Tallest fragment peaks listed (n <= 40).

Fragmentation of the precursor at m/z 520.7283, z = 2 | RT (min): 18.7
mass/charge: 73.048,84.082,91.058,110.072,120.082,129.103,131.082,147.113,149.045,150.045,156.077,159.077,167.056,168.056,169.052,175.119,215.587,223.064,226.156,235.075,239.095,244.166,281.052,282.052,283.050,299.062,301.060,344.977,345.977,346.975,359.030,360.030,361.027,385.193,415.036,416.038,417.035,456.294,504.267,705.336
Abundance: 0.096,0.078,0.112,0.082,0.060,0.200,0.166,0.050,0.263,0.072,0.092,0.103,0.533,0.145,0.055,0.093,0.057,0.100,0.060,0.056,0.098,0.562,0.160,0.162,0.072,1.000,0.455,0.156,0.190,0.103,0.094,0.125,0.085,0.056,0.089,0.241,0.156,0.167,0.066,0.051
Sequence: M(ox)STC(pam)TSAPR (35%)
Peak annotations: 175.119 -> y1 | 235.075 -> b2 | 705.336 -> y6

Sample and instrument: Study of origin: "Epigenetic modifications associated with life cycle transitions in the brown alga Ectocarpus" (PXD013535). Source organism: Ectocarpus siliculosus. The sample: strain: Ec32; material: histones from isolated nuclei; extract: acid-extracted histones, SDS-PAGE gel band, protease digest. Proteolysis was carried out with trypsin. Setup: Q Exactive HF-X, HCD.